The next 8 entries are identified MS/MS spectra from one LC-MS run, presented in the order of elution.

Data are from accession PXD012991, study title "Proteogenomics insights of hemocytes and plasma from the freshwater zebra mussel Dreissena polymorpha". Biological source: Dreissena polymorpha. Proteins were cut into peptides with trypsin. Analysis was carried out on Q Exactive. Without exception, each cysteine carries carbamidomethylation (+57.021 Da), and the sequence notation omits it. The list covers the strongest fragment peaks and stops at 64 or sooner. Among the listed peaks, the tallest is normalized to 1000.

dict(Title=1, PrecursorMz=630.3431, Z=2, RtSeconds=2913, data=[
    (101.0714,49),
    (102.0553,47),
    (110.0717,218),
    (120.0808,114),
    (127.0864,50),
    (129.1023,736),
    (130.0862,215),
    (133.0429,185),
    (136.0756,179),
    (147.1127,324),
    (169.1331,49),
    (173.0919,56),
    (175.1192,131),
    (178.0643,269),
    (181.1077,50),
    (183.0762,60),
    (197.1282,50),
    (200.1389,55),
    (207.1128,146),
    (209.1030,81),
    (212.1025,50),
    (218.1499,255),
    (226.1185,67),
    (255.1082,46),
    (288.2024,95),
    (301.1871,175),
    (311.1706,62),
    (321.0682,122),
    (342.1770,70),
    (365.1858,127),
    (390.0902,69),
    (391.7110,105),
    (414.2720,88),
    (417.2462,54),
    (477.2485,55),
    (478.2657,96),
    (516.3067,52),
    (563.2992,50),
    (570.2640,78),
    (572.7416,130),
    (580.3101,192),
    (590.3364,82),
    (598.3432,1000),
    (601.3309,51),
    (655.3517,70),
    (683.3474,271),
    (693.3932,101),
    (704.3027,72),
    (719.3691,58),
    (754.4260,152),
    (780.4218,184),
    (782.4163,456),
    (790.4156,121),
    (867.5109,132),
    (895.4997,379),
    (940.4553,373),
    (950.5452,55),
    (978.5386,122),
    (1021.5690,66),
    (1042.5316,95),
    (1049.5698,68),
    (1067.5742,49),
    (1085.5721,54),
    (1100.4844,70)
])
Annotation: 147.1127 y1+ +K, 218.1499 y2+ +A, 365.1858 y3+ +M[+15.9949], 478.2657 y4+ +L, 516.3067 y9++, 570.2640 b5+, 683.3474 b6+ +L, 342.1770 b6++, 782.4163 b7+ +V, 391.7110 b7++, 895.4997 b8+ +L, 1042.5316 b9+ +M[+15.9949], 129.1023 y1-H2O+, 130.0862 y1-NH3+, 200.1389 y2-H2O+, 301.1871 y3-CH4SO+, 414.2720 y4-CH4SO+, 978.5386 b9-CH4SO+, 1049.5698 b10-CH4SO+, 655.3517 a6+, 754.4260 a7+, 598.3432 p-CH4SO++
Likeliest peptide: [+42.0106]-ADRANLVLM[+15.9949]AK (0.99)
Error: +1.0 ppm
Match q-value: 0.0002
Taxon: Dreissena polymorpha
Precursor neutral mass: 1258.672 Da
Order not shown by the fragments: A1-D2, R3-N5

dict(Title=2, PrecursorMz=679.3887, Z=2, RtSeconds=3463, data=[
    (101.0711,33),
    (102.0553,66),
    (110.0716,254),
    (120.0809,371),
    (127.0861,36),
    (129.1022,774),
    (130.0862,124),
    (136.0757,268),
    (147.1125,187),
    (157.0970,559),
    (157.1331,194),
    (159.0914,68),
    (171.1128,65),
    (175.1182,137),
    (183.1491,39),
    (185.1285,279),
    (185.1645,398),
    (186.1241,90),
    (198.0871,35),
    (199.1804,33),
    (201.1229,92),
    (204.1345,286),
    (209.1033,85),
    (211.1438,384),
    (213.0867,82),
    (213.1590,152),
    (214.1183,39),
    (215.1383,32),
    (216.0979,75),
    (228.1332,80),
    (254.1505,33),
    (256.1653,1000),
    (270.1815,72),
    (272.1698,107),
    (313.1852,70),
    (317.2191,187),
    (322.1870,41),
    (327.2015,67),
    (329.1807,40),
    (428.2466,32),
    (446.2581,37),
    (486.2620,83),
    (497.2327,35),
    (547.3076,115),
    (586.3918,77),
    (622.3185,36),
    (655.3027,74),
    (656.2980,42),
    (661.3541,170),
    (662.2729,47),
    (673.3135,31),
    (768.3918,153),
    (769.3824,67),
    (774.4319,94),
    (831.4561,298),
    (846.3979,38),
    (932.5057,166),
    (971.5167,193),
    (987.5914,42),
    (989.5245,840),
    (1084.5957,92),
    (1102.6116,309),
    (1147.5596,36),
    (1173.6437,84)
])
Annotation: 147.1125 y1+ +K, 204.1345 y2+ +G, 317.2191 y3+ +I, 446.2581 y4+ +E, 547.3076 y5+ +T, 661.3541 y6+ +N, 774.4319 y7+ +L, 831.4561 y8+ +G, 932.5057 y9+ +T, 989.5245 y10+ +G, 1102.6116 y11+ +I, 157.0970 b2+ +GV, 256.1653 b3+ +V, 130.0862 y1-NH3+, 186.1241 y2-H2O+, 428.2466 y4-H2O+, 971.5167 y10-H2O+, 486.2620 y10-H2O++, 1084.5957 y11-H2O+, 129.1022 a2+, 171.1128 internal IG, 185.1645 internal VI-CO, 198.0871 internal NT-H2O, 213.1590 internal VI, 216.0979 internal NT, 228.1332 internal LN, 270.1815 internal VIG, 329.1807 internal LNT, 102.0553 imm. E
Likeliest peptide: GVVIGTGLNTEIGK (0.99)
Error: +1.2 ppm
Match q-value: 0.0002
Taxon: Dreissena polymorpha
Precursor neutral mass: 1356.763 Da
Order not shown by the fragments: G1-V2

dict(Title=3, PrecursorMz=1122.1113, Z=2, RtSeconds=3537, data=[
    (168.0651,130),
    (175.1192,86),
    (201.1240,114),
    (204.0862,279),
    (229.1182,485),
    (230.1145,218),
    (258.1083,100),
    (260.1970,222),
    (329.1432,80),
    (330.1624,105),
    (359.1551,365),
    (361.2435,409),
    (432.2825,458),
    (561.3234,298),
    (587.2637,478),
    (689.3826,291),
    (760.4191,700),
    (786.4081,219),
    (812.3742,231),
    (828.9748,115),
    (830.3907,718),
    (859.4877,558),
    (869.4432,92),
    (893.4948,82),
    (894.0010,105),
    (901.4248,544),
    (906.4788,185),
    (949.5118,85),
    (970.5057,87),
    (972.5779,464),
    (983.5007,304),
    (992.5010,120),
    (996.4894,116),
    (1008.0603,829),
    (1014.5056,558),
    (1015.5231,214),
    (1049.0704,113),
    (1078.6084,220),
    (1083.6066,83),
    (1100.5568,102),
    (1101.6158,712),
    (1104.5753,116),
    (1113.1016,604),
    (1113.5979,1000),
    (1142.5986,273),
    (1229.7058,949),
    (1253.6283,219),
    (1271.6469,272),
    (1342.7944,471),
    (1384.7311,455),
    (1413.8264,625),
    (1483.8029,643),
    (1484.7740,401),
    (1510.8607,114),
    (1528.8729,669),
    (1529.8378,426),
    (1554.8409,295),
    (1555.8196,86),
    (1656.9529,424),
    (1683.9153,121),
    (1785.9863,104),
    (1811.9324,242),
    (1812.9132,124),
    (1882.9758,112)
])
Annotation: 260.1970 y2+ +LK, 361.2435 y3+ +T, 432.2825 y4+ +A, 561.3234 y5+ +E, 689.3826 y6+ +Q, 760.4191 y7+ +A, 859.4877 y8+ +V, 972.5779 y9+ +I, 1101.6158 y10+ +E, 1229.7058 y11+ +K, 1342.7944 y12+ +L, 1413.8264 y13+ +A, 1528.8729 y14+ +D, 1656.9529 y15+ +K, 828.9748 y15++, 1785.9863 y16+ +E, 893.4948 y16++, 1008.0603 y18++ +TQ, 229.1182 b2+ +VE, 330.1624 b3+ +T, 587.2637 b5+ +QE, 830.3907 b7+ +KD, 901.4248 b8+ +A, 1014.5056 b9+ +L, 1142.5986 b10+ +K, 1271.6469 b11+ +E, 1384.7311 b12+ +I, 1483.8029 b13+ +V, 1554.8409 b14+ +A, 1811.9324 b16+ +QE, 906.4788 b16++, 1882.9758 b17+ +A, 992.5010 b18++ +T, 1049.0704 b19++ +L, 1083.6066 y10-H2O+, 1510.8607 y14-H2O+, 812.3742 b7-H2O+, 996.4894 b9-H2O+, 1253.6283 b11-H2O+, 983.5007 b18-H2O++, 201.1240 a2+, 1113.1016 p-H2O++, 1113.5979 p-NH3++, 230.1145 internal TQ, 258.1083 internal QE, 329.1432 internal AQE, 359.1551 internal ETQ, 894.0010 y16++ isotope
Likeliest peptide: VETQEKDALKEIVAQEATLK (0.99)
Error: +1.1 ppm
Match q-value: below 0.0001
Taxon: Dreissena polymorpha
Precursor neutral mass: 2242.208 Da
Order not shown by the fragments: V1-E2

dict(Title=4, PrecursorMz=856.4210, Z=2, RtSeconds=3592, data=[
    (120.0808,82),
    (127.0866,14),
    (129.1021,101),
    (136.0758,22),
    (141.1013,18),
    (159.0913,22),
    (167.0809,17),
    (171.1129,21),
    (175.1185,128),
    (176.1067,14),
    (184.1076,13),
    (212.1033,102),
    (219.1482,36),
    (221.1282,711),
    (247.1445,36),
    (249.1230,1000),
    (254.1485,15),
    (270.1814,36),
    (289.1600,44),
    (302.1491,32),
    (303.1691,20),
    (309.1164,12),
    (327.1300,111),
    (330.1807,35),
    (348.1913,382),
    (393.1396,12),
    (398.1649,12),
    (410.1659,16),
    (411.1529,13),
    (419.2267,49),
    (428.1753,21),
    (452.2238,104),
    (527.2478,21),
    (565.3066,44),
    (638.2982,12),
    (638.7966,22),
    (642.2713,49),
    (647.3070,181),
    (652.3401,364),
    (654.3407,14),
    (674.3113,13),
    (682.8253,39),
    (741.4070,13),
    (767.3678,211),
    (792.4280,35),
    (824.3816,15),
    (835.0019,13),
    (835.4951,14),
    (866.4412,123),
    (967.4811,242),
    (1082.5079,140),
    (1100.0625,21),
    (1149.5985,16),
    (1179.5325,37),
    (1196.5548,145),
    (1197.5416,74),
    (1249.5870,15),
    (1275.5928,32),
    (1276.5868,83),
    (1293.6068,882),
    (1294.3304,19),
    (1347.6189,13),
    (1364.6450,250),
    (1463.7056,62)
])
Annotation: 175.1185 y1+ +R, 289.1600 y2+ +N, 452.2238 y3+ +Y, 565.3066 y4+ +I, 652.3401 y5+ +S, 767.3678 y6+ +D, 866.4412 y7+ +V, 967.4811 y8+ +T, 1082.5079 y9+ +D, 1196.5548 y10+ +N, 1293.6068 y11+ +P, 647.3070 y11++, 1364.6450 y12+ +A, 682.8253 y12++, 1463.7056 y13+ +V, 249.1230 b2+ +TF, 348.1913 b3+ +V, 419.2267 b4+ +A, 1179.5325 y10-NH3+, 1275.5928 y11-H2O+, 1276.5868 y11-NH3+, 638.2982 y11-H2O++, 638.7966 y11-NH3++, 1347.6189 y12-NH3+, 674.3113 y12-NH3++, 330.1807 b3-H2O+, 221.1282 a2+, 171.1129 internal VA, 184.1076 internal PN-CO, 212.1033 internal PN, 219.1482 internal FV-CO, 247.1445 internal FV, 327.1300 internal PND, 398.1649 internal APND, 428.1753 internal PNDT, 527.2478 internal PNDTV, 642.2713 internal PNDTVD, 120.0808 imm. F, 136.0758 imm. Y
Likeliest peptide: TFVAPNDTVDSIYNR (0.99)
Error: +3.6 ppm
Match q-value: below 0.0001
Taxon: Dreissena polymorpha
Precursor neutral mass: 1710.827 Da
Order not shown by the fragments: T1-F2

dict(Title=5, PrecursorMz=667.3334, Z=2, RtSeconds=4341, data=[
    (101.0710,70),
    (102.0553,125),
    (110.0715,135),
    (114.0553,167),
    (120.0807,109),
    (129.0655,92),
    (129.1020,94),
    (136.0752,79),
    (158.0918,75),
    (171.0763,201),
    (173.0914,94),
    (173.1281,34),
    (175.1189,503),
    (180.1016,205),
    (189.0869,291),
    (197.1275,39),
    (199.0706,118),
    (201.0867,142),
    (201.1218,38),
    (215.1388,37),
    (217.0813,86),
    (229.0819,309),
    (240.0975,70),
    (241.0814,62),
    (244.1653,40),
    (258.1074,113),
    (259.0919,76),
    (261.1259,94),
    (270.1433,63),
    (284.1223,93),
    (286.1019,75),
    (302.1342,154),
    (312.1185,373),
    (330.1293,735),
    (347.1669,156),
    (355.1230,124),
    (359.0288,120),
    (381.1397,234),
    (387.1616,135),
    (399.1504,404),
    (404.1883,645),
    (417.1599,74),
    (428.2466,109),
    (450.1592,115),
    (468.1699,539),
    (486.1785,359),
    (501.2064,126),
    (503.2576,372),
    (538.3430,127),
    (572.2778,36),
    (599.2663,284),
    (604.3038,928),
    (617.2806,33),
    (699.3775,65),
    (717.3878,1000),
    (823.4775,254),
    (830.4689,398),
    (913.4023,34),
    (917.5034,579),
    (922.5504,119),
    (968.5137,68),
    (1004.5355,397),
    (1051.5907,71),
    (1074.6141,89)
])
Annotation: 175.1189 y1+ +R, 347.1669 y3+ +GD, 404.1883 y4+ +G, 503.2576 y5+ +V, 604.3038 y6+ +T, 717.3878 y7+ +L, 830.4689 y8+ +L, 917.5034 y9+ +S, 1004.5355 y10+ +S, 114.0553 b1+ +[+42.0106]-A, 229.0819 b2+ +D, 330.1293 b3+ +T, 417.1599 b4+ +S, 617.2806 b6+ +SL, 158.0918 y1-NH3+, 387.1616 y4-NH3+, 699.3775 y7-H2O+, 312.1185 b3-H2O+, 399.1504 b4-H2O+, 486.1785 b5-H2O+, 599.2663 b6-H2O+, 201.0867 a2+, 302.1342 a3+, 171.0763 internal TS-H2O, 173.1281 internal SL-CO, 189.0869 internal TS, 197.1275 internal LT-H2O, 199.0706 internal DT-H2O, 201.1218 internal SL, 215.1388 internal LT, 217.0813 internal DT
Likeliest peptide: [+42.0106]-ADTSSLLTVGGDR (0.99)
Error: +0.1 ppm
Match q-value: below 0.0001
Taxon: Dreissena polymorpha
Precursor neutral mass: 1332.652 Da
Order not shown by the fragments: G11-D12

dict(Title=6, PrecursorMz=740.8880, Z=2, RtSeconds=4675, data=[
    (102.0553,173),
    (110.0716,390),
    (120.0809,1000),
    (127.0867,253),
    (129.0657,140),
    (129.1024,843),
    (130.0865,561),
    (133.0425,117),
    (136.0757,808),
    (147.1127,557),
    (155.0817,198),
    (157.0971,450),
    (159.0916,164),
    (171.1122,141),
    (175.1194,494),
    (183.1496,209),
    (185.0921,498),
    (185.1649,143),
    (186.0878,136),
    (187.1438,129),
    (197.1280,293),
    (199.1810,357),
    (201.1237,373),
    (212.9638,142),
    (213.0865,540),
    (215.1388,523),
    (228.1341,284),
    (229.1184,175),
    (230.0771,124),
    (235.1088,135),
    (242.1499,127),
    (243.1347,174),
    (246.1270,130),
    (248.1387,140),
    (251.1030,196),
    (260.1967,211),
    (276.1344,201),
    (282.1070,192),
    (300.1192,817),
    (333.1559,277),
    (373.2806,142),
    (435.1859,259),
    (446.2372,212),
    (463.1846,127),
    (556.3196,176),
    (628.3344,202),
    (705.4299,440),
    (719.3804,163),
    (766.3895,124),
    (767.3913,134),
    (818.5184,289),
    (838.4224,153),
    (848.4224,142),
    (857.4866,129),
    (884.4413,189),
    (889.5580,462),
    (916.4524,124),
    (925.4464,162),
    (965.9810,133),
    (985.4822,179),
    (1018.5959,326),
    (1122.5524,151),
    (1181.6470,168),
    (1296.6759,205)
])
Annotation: 147.1127 y1+ +K, 260.1967 y2+ +I, 373.2806 y3+ +L, 705.4299 y6+ +GFQ, 818.5184 y7+ +L, 889.5580 y8+ +A, 1018.5959 y9+ +E, 1181.6470 y10+ +Y, 1296.6759 y11+ +D, 185.0921 b2+ +SP, 300.1192 b3+ +D, 463.1846 b4+ +Y, 129.1024 y1-H2O+, 130.0865 y1-NH3+, 282.1070 b3-H2O+, 157.0971 a2+, 435.1859 a4+, 171.1122 internal LG, 213.0865 internal PD, 242.1499 internal QL, 248.1387 internal FQ-CO, 276.1344 internal FQ, 333.1559 internal GFQ, 446.2372 internal LGFQ, 102.0553 imm. E, 120.0809 imm. F, 136.0757 imm. Y
Likeliest peptide: SPDYEALGFQLIK (0.99)
Error: +0.3 ppm
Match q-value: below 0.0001
Taxon: Dreissena polymorpha
Precursor neutral mass: 1479.761 Da
Order not shown by the fragments: S1-P2, G8-Q10

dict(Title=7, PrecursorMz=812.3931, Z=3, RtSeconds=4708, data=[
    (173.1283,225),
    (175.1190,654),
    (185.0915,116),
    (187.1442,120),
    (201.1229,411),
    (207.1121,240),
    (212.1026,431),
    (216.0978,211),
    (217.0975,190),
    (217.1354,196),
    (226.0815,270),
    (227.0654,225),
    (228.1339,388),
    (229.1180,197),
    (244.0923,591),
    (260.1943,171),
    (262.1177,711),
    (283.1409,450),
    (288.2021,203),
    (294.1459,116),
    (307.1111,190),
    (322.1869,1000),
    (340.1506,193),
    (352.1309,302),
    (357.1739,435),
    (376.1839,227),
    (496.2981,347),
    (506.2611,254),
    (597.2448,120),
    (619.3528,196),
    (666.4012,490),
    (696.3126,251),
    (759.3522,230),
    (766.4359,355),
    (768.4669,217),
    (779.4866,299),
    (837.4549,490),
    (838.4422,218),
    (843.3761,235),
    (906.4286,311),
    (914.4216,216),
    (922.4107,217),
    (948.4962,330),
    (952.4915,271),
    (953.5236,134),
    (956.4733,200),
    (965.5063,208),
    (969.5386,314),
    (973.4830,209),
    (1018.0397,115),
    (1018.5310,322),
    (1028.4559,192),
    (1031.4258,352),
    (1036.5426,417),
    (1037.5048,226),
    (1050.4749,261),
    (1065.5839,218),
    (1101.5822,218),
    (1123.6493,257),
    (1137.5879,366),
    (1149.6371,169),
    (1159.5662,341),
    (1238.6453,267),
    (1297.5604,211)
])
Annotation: 260.1943 y2+ +LK, 506.2611 y4+ +DM, 619.3528 y5+ +L, 837.4549 y7+ +AF, 965.5063 y8+ +Q, 1036.5426 y9+ +A, 1137.5879 y10+ +T, 1238.6453 y11+ +T, 759.3522 b6+, 922.4107 b7+ +Y, 1050.4749 b8+ +Q, 948.4962 y8-NH3+, 1018.5310 y9-H2O+, 956.4733 b16-H2O++, 376.1839 internal FLD
Likeliest peptide: KKEEEDYQFTTAQAFLDMLK (0.90)
Error: -6.2 ppm
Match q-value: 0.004
Taxon: Dreissena polymorpha
Precursor neutral mass: 2434.157 Da
Order not shown by the fragments: K1-D6, A14-F15, D17-M18, L19-K20

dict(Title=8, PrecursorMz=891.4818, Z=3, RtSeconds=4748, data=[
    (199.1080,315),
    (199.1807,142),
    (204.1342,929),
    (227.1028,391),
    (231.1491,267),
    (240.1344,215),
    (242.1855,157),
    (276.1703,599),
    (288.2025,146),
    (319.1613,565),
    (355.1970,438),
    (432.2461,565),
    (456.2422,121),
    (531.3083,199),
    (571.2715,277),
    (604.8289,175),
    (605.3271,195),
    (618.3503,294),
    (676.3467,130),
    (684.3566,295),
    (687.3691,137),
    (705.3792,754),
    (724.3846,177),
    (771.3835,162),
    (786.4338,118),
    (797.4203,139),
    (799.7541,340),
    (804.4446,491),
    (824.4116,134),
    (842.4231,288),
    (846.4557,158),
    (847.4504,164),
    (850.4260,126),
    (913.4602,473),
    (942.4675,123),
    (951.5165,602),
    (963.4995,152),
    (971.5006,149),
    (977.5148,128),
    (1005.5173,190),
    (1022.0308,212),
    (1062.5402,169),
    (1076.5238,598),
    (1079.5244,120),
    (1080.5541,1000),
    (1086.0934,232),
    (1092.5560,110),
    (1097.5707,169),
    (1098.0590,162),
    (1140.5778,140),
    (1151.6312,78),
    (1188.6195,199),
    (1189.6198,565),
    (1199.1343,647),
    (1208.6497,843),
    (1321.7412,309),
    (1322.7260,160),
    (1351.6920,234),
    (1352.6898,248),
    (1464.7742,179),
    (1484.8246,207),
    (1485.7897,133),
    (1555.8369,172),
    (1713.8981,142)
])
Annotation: 204.1342 y2+ +GK, 319.1613 y3+ +D, 432.2461 y4+ +L, 531.3083 y5+ +V, 618.3503 y6+ +S, 705.3792 y7+ +S, 804.4446 y8+ +V, 951.5165 y9+ +F, 1080.5541 y10+ +E, 1208.6497 y11+ +K, 604.8289 y11++, 1321.7412 y12+ +I, 1555.8369 y14+ +AY, 1713.8981 y16+ +SA, 971.5006 y18++ +DL, 1022.0308 y19++ +T, 1086.0934 y20++ +K, 1199.1343 y22++ +PE, 799.7541 y22+++, 276.1703 b2+ +FK, 1188.6195 b11+, 1351.6920 b12+ +Y, 676.3467 b12++, 1464.7742 b13+ +I, 687.3691 y7-H2O+, 786.4338 y8-H2O+, 1062.5402 y10-H2O+, 724.3846 b13-NH3++, 199.1080 internal PE-CO, 227.1028 internal PE, 242.1855 internal IK, 355.1970 internal KPE, 456.2422 internal PEKT, 571.2715 internal PEKTD, 684.3566 internal PEKTDL, 605.3271 y11++ isotope, 1352.6898 b12+ isotope
Likeliest peptide: FKPEKTDLSAAYIKEFVSSVLDGK (0.99)
Error: +4.7 ppm
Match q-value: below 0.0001
Taxon: Dreissena polymorpha
Precursor neutral mass: 2671.424 Da
Order not shown by the fragments: F1-K2, P3-E4, D7-L8, S9-A10, G23-K24